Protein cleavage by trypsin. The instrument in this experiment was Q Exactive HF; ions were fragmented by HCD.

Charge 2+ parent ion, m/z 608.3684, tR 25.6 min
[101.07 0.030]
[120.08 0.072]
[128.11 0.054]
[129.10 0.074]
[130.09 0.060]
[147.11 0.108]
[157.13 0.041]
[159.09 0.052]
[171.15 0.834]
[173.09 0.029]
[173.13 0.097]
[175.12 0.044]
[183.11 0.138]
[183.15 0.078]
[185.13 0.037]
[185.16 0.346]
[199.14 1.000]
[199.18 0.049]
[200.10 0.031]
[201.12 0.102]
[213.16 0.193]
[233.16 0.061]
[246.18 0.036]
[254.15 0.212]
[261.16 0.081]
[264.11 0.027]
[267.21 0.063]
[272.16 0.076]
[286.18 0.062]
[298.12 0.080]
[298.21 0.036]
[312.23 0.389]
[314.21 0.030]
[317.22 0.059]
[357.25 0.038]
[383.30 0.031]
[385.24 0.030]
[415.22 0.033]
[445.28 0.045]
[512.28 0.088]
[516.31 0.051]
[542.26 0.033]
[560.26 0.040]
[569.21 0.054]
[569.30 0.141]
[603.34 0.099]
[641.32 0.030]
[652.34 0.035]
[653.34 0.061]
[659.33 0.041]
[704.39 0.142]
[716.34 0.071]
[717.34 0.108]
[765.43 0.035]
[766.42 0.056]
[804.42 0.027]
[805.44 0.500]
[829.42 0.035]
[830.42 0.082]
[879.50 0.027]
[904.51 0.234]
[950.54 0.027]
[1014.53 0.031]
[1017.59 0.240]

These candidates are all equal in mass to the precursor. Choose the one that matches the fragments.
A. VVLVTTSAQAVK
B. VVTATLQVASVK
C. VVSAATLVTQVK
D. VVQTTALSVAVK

Answer: A
Matched ions (b and y): 12 for A, 4 for B, 5 for C and 6 for D.

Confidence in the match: 99%
Assignments:
- Q immonium, 101.07
- y1-H2O, 129.10
- y1-NH3, 130.09
- y1, 147.11
- a2, 171.15
- internal VT-CO, 173.13
- internal VT-H2O, 183.11
- internal VL-CO, 185.16
- b2, 199.14
- internal AQ, 200.10
- internal VT, 201.12
- internal VL, 213.16
- y2, 246.18
- b3, 312.23
- internal LVT, 314.21
- y3, 317.22
- y4, 445.28
- y5, 516.31
- y6, 603.34
- y7, 704.39
- y8, 805.44
- y9, 904.51
- y10, 1017.59